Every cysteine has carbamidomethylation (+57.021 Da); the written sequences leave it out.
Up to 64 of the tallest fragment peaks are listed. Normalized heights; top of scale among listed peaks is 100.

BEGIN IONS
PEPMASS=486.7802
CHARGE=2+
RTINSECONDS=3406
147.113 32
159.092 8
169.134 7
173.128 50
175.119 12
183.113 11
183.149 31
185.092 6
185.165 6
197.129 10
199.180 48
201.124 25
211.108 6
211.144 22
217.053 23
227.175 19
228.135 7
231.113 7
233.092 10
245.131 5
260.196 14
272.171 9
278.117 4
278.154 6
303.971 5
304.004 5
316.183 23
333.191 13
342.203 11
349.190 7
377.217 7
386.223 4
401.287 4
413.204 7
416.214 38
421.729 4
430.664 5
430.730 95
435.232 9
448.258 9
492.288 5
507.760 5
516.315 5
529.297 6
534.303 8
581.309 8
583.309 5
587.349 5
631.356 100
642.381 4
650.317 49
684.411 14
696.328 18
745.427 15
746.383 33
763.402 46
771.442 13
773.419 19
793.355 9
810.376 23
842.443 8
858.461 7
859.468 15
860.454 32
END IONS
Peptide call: LLDPVYPR
ID confidence: 99%
Modified residues: none; Error: +1.9 ppm; Bonds covered: 7 of 7; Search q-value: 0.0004; Measured neutral mass: 971.546 Da
Ion assignments:
175.119	y1
199.180	a2
227.175	b2
272.171	y2
316.183	y5++
342.203	b3
435.232	y3
534.303	y4
631.356	y5
746.383	y6
842.443	y7-NH3
859.468	y7
Looks chimeric with: TVMLIPGDK (2+), giving y1 147.113, b2 201.124, y4 416.214, y5 529.297, y6 642.381, y7 773.419

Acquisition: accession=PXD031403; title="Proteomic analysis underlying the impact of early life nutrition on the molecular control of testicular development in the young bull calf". The material is from Bos taurus. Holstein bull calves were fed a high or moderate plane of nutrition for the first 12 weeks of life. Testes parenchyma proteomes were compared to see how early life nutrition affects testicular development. Experimental condition: material: testes parenchyma. Peptides were generated by digestion with trypsin. The instrument was Q Exactive, and the fragmentation method was HCD.